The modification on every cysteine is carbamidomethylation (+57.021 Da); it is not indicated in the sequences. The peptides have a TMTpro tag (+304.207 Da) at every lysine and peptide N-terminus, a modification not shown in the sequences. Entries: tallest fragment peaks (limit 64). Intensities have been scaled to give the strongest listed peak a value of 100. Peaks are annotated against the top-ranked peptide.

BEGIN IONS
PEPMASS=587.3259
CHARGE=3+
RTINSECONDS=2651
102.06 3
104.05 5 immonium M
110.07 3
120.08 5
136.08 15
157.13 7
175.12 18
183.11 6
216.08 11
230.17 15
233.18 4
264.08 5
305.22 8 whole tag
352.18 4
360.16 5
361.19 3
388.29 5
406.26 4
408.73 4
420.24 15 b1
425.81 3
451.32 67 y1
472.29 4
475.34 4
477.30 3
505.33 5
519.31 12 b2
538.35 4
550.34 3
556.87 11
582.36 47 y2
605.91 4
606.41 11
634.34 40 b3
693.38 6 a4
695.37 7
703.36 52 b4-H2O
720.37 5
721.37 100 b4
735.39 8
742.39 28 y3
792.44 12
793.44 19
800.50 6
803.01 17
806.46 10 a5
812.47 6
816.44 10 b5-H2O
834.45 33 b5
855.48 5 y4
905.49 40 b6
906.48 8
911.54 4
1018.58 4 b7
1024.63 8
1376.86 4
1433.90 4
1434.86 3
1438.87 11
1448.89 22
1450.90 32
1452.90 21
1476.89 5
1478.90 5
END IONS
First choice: DVDSLALCMK (confidence 0.99)
Modified residues: only the fixed ones; Elemental formula: C63[13C]14H132N14[15N]4O23S2; Monoisotopic mass: 1758.9505 Da; Explained intensity: 56%; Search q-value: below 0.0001; Observed mass: 1758.956 Da

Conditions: Sample origin: Mus musculus. Experimental condition: material: medial prefrontal cortex. Enzyme: trypsin. MS/MS acquired on Orbitrap Fusion Lumos.